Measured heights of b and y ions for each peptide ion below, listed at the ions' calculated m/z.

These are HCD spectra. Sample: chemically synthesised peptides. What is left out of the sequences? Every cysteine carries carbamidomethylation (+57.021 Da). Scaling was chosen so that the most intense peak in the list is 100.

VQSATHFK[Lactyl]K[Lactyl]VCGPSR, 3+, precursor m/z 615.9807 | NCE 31
(175.119 100) y1
(228.134 10) b2
(262.151 1) y2
(315.166 2) b3
(359.204 2) y3
(386.203 1) b4
(416.225 10) y4
(486.251 1) b8^2+
(611.816 1) y9^2+
(624.310 1) b6
(771.378 1) b7
(792.896 1) b13^2+
(809.904 1) y13^2+
(971.495 1) b8

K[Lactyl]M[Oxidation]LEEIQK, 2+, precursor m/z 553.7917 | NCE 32
(147.113 100) y1
(275.171 42) y2
(348.159 71) b2
(388.255 17) y3
(453.734 8) y7^2+
(461.243 18) b3
(517.298 21) y4
(590.285 9) b4
(646.341 51) y5
(719.328 35) b5
(759.425 97) y6
(832.412 21) b6
(906.460 24) y7
(960.471 5) b7

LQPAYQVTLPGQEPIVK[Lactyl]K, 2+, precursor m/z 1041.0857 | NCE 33
(147.113 6) y1
(242.150 16) b2
(339.203 2) b3
(347.229 18) y2
(410.240 2) b4
(446.297 8) y3
(573.303 5) b5
(656.434 42) y5
(701.362 3) b6
(785.477 6) y6
(800.430 2) b7
(920.514 2) y16^2+
(970.557 6) y8
(1067.609 100) y9
(1180.694 12) y10
(1281.741 25) y11
(1380.810 10) y12
(1508.868 5) y13
(1671.932 3) y14
(1840.021 4) y16

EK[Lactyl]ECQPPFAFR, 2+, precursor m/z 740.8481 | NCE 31
(175.119 8) y1
(319.176 1) y5^2+
(322.187 9) y2
(330.166 18) b2
(367.703 4) y6^2+
(393.224 8) y3
(459.209 8) b3
(540.293 3) y4
(637.346 13) y5
(734.398 100) y6
(862.457 10) y7
(1159.509 1) b9

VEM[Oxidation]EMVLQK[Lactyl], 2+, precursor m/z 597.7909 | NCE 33
(229.118 30) b2
(347.193 24) y2
(376.154 15) b3
(460.277 22) y3
(483.735 15) y7^2+
(505.196 7) b4
(559.345 12) y4
(690.385 87) y5
(819.428 100) y6
(966.463 44) y7